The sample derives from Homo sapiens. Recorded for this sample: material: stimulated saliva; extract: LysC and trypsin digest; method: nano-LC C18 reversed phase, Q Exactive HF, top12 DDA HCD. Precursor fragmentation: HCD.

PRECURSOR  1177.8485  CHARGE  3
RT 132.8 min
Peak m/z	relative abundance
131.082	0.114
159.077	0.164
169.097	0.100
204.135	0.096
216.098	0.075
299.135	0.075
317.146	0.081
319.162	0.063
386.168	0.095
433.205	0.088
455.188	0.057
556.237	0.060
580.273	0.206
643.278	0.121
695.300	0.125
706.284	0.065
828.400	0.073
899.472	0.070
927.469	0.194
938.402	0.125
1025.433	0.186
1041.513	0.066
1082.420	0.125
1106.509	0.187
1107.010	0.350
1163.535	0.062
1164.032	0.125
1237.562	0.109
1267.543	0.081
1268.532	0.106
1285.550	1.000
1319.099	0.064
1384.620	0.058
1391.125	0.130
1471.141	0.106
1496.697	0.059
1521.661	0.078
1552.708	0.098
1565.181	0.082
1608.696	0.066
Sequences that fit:
1. SAGTSSTC[Carbamidomethyl]GSYFNPGSRDFPAVPYSGWDFNDGK, 90%
PTMs: carbamidomethylation on C8; Formula: C155H215N41O53S; Theoretical neutral mass: 3530.5110 Da; Precursor error: +3.6 ppm; Explained intensity: 74%; Neutral mass: 3530.524 Da
Peaks accounted for:
1285.550	y_11
1107.010	y_20^2 isotope
580.273	y_5
1106.509	y_20^2
1025.433	y_9
159.077	b_2
695.300	y_6
938.402	y_8
1164.032	y_21^2 isotope
643.278	y_11^2
131.082	a_2
1268.532	y_11-NH3
169.097	PA internal
1552.708	y_14
204.135	y_2
386.168	b_5-H2O
433.205	y_4
317.146	b_4
1267.543	y_11-H2O
216.098	b_3
299.135	b_4-H2O
706.284	PYSGWD internal
319.162	y_3
1163.535	y_21^2
1384.620	y_12